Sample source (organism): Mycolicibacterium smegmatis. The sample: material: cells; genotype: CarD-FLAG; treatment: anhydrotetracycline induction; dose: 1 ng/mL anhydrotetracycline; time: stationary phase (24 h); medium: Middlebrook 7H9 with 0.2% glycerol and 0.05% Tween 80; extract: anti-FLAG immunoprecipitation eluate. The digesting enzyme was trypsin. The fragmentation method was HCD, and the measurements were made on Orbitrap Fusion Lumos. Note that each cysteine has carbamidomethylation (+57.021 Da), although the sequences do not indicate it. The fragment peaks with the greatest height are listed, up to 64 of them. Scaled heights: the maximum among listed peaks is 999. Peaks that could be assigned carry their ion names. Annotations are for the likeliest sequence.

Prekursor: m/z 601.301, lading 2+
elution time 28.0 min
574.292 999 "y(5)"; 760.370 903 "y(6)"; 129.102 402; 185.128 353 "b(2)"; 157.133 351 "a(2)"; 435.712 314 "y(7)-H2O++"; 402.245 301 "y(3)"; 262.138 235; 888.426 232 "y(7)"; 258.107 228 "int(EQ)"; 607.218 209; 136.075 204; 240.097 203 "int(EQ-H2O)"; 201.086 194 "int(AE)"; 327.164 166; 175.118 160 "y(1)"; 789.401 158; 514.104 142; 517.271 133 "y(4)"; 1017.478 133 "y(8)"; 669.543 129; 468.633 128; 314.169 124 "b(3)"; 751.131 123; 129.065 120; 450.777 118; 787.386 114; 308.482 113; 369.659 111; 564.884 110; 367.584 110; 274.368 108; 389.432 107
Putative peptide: LAEQWGDQVR [firm]
Formula: C52H80N16O17; Monoisotopic mass: 1200.5887 Da; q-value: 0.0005; Neutral mass: 1200.587 Da; Order taken from the database: L1-A2, Q8-V9